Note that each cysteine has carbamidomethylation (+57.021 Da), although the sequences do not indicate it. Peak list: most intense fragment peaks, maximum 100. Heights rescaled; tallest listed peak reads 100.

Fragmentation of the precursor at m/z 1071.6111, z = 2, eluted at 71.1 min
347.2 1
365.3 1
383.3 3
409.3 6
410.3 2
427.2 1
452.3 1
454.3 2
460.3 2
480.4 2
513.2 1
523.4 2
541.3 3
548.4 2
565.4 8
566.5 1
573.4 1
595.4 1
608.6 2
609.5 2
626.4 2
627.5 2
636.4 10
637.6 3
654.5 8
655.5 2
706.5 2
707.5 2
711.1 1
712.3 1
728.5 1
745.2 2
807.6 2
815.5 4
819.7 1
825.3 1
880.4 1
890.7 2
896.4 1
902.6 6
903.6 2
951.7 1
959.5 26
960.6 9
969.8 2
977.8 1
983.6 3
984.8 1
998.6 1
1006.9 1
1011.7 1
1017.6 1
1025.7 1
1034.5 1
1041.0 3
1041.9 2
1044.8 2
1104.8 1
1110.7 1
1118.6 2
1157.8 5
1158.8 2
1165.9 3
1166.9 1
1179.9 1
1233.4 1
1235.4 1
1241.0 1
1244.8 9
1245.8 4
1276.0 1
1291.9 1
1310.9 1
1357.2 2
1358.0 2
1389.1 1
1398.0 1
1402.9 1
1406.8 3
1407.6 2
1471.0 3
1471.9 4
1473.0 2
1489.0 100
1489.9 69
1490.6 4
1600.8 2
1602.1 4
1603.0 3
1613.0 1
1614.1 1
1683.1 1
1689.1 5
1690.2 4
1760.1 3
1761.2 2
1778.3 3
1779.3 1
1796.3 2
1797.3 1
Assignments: 815.5 y7+, 902.6 y8+ +S, 959.5 y9+ +G, 1157.8 y11+ +VV, 1244.8 y12+ +S, 1489.0 y14+ +PF, 1602.1 y15+ +I, 1689.1 y16+ +S, 1760.1 y17+ +A, 383.3 b3+ +(+27.99)-LLK, 541.3 b5+ +AS, 654.5 b6+ +I, 1796.3 b17+, 1471.0 y14-H2O+, 1471.9 y14-NH3+, 523.4 b5-H2O+, 636.4 b6-H2O+, 1165.9 b11-H2O+, 1778.3 b17-H2O+, 655.5 b6+ isotope, 903.6 y8+ isotope, 960.6 y9+ isotope, 1158.8 y11+ isotope, 1166.9 b11-H2O+ isotope, 1245.8 y12+ isotope, 1473.0 y14-NH3+ isotope, 1489.9 y14+ isotope, 1603.0 y15+ isotope, 1690.2 y16+ isotope, 1761.2 y17+ isotope, 1779.3 b17-H2O+ isotope, 1797.3 b17+ isotope
Interpretation: (+27.99)-LLKASIPFSVVGSNQLIEAK (highly likely, 85%)
PTMs: formylation on the N-terminus; Molecular formula: C98H164N24O29; Explained intensity: 72%; Cleavages seen: 10 of 19; Observed mass: 2141.208 Da

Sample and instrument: Organism(s): Rattus norvegicus. Sample conditions: material: brain membranes; extract: affinity purified protein complexes, in-gel tryptic digest. The peptides result from digestion with trypsin. Spectra were acquired on LTQ Orbitrap Elite. Low-resolution MS/MS; allow 0.5 m/z on fragment masses.